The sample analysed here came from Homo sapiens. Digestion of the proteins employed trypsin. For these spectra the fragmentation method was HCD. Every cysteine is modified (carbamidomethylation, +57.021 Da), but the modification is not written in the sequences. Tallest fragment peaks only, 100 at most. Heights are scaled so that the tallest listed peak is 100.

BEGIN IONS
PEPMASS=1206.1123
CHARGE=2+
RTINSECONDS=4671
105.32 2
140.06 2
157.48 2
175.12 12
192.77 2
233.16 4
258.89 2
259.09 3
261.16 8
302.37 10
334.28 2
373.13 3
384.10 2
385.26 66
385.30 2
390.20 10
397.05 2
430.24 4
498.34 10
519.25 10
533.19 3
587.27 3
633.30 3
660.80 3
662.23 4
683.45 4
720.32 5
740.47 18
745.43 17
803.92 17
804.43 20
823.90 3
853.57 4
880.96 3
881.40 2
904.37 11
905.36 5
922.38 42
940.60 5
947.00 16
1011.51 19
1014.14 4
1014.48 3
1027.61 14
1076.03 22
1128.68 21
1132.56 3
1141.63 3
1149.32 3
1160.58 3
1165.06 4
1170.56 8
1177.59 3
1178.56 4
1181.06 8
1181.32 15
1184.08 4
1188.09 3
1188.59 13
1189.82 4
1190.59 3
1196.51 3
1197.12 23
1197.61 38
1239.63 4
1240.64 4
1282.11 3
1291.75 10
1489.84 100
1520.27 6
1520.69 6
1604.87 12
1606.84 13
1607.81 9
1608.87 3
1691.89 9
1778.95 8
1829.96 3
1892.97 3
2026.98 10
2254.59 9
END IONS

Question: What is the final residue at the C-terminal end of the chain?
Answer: Residue: arginine (R).

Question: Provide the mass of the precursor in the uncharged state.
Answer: 2410.210 Da. Working: subtract the proton mass 1.00728 from the m/z, then multiply by 2.

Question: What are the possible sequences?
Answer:
- FLEENSSDPTYTSSLGGKIPIR (0.99)

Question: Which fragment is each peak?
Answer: [(1489.84, "y14"), (385.26, "y3"), (922.38, "b8"), (1197.61, "p-NH3²⁺"), (1197.12, "p-H2O²⁺"), (1076.03, "y20²⁺"), (1128.68, "y11"), (1011.51, "y19²⁺"), (740.47, "y7"), (745.43, "y14²⁺"), (947.00, "y18²⁺"), (1027.61, "y10"), (1604.87, "y15"), (175.12, "y1"), (904.37, "b8-H2O"), (2026.98, "b19"), (498.34, "y4"), (390.20, "b3"), (519.25, "b4"), (1291.75, "y12"), (1691.89, "y16"), (261.16, "b2"), (1778.95, "y17"), (905.36, "b8-NH3"), (720.32, "b6"), (940.60, "y9"), (233.16, "a2"), (853.57, "y8"), (683.45, "y6"), (373.13, "internal EEN"), (880.96, "y17-H2O²⁺"), (259.09, "internal EE"), (633.30, "b5"), (1892.97, "y18"), (1132.56, "y21²⁺")]

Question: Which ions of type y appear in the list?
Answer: y1, y3, y4, y6, y7, y8, y9, y10, y11, y12, y14, y15, y16, y17, y18, y19, y20 and y21.

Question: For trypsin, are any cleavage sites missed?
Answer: Yes, 1: after K18.